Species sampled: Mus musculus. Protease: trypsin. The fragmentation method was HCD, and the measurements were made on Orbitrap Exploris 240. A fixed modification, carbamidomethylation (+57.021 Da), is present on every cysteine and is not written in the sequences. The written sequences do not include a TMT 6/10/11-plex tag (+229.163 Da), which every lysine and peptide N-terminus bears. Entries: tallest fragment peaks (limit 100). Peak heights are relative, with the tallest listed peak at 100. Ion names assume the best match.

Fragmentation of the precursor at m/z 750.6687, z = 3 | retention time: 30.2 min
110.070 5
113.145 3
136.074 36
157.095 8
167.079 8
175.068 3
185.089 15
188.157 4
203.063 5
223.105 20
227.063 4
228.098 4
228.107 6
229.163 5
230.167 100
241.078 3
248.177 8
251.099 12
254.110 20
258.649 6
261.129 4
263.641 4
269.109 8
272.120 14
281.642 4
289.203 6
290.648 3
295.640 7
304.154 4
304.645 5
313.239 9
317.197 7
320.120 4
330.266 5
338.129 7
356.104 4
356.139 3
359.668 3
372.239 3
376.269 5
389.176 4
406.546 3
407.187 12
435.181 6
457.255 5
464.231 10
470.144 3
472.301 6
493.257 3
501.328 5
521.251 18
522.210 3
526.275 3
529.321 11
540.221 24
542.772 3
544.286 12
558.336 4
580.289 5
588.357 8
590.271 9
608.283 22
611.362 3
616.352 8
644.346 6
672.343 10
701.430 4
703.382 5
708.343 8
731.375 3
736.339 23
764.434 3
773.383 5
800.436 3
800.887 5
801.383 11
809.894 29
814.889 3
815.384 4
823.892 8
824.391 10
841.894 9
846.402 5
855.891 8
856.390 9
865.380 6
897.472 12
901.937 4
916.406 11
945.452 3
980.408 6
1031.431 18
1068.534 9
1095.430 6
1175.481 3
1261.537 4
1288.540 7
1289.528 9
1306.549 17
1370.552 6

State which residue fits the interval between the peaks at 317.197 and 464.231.
The spacing comes out at 147.034. That corresponds to methionine (M) with oxidation, residue mass 147.035.

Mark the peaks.
269.11 is y2; 356.14 is y3; 540.22 is y5; 897.47 is y6; 1068.53 is y8; 317.20 is b1; 464.23 is b2; 521.25 is b3; 608.28 is b4; 736.34 is b5; 865.38 is b6; 980.41 is b7; 1095.43 is b8; 855.89 is b12^2; 251.10 is y2-18; 338.13 is y3-18; 522.21 is y5-18; 457.26 is b3-64; 544.29 is b4-64; 590.27 is b4-18; 672.34 is b5-64; 801.38 is b6-64; 916.41 is b7-64; 1031.43 is b8-64; 1175.48 is b10-64; 1289.53 is b11-64; 289.20 is a1; 493.26 is a3; 580.29 is a4; 708.34 is a5; 254.11 is int. PSS-18; 272.12 is int. PSS; 435.18 is int. PSSY; 529.32 is int. GNK; 616.35 is int. SGNK; 136.07 is imm Y; 230.17 is tag ion; 856.39 is b12^2 isotope

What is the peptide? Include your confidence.
SM(+15.99)GSQEDDSGNKPSSYS (secure)

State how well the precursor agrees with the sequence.
Compared with the calculated m/z (750.6793), the error amounts to -14.1 ppm.

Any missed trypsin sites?
There are none.